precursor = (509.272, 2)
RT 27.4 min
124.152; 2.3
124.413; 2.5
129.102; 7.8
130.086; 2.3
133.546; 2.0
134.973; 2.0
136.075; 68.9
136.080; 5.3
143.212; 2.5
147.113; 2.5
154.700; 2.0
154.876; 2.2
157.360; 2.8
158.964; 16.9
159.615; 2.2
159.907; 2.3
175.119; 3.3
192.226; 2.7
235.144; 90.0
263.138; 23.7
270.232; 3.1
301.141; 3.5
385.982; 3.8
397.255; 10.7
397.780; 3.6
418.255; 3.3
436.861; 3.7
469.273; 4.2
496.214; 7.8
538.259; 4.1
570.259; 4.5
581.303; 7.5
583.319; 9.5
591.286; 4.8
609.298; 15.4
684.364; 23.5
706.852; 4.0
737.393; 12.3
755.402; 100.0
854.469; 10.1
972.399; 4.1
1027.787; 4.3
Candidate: YVATGEHLK (secure)
Molecular formula: C46H72N12O14; Calculated monoisotopic mass: 1016.5291 Da; Share of listed intensity explained: 73%; Cleavages seen: 6 of 8; Measured neutral mass: 1016.529 Da
Matched peaks:
ion	m/z
y1-18	129.10
y1-17	130.09
imm(Y)	136.08
y1	147.11
a2	235.14
b2	263.14
y3	397.26
y5	583.32
y6	684.36
y7-18	737.39
y7	755.40
y8	854.47

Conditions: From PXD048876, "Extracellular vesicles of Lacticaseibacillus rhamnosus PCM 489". Sample details: organism: Lacticaseibacillus rhamnosus; strain: PCM 489; material: extracellular vesicles; medium: MRS agar. Peptides were generated by digestion with trypsin. Mass spectrometer used: Q Exactive HF.